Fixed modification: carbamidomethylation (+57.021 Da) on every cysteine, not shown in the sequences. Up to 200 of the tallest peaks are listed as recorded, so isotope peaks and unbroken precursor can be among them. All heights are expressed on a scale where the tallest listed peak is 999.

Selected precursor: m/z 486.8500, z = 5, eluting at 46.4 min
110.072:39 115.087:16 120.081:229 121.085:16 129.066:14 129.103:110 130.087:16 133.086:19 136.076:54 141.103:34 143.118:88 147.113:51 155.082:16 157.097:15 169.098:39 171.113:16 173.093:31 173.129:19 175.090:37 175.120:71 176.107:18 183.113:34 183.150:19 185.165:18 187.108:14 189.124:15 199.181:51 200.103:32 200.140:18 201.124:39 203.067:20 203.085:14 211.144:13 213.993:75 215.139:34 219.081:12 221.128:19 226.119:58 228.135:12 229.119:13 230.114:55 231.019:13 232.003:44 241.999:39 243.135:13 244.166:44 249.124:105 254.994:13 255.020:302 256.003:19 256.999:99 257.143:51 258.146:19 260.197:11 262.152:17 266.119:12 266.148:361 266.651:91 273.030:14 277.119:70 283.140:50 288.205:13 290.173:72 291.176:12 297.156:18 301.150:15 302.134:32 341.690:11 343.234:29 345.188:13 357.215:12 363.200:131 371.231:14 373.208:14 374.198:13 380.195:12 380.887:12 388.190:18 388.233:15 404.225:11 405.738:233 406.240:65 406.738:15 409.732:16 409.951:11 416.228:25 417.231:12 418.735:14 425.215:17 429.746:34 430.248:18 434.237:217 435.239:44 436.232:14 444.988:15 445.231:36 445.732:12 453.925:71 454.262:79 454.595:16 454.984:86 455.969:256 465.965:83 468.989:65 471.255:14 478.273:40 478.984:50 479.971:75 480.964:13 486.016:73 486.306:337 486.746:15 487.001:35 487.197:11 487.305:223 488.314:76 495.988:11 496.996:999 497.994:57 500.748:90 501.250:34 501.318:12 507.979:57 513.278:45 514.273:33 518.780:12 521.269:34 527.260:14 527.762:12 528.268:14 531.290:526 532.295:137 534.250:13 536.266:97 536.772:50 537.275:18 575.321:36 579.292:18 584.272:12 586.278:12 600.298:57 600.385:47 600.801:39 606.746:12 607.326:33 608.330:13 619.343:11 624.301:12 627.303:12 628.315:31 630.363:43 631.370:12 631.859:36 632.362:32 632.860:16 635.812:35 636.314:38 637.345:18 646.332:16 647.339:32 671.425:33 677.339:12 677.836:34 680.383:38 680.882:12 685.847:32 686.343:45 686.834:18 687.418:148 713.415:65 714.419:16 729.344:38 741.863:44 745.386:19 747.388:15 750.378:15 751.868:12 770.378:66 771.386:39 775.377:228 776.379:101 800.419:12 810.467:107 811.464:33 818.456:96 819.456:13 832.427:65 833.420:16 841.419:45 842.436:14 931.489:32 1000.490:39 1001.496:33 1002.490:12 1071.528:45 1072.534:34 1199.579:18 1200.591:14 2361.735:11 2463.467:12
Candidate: FTFHLEPQAQATQVSDVPATSR (prob. 99%)
PTMs: none
Share of listed intensity explained: 36%
Order not shown by the fragments: F1-T2, F3-L5, P7-Q8
Peak labels:
110.072 immonium H
120.081 immonium F
121.085 immonium F M+1
175.120 y1
221.128 a2
249.124 b2
257.143 y5-H2O²⁺
262.152 y2
266.148 y5²⁺
266.651 y5²⁺ M+1
283.140 internal QAT-H2O
297.156 internal PQA
301.150 internal QAT
302.134 internal VSD
345.188 y3-H2O
363.200 y3
380.195 internal HLE
388.190 b6²⁺
416.228 y4-H2O
417.231 y4-H2O M+1
425.215 internal PQAQ
434.237 y4
435.239 y4 M+1
500.748 b8²⁺
501.250 b8²⁺ M+1
513.278 y5-H2O
521.269 y10-H2O²⁺
527.260 b9-H2O²⁺
527.762 b9-H2O²⁺ M+1
528.268 b9-H2O²⁺ M+2
531.290 y5
532.295 y5 M+1
536.266 b9²⁺
536.772 b9²⁺ M+1
537.275 b9²⁺ M+2
600.298 b10²⁺
600.801 b10²⁺ M+1
627.303 b11-NH3²⁺
630.363 y6
631.370 y6 M+1
635.812 b11²⁺
636.314 b11²⁺ M+1
646.332 b5
677.339 b12-H2O²⁺
686.343 b12²⁺
741.863 b13-NH3²⁺
745.386 y7
747.388 a6
750.378 b13²⁺
775.377 b6
776.379 b6 M+1
832.427 y8
931.489 y9
1000.490 b8
1001.496 b8 M+1
1071.528 b9
1072.534 b9 M+1
1199.579 b10
1200.591 b10 M+1

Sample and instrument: Sample origin: Homo sapiens. Proteins were proteolysed with trypsin. Fragmentation used: HCD.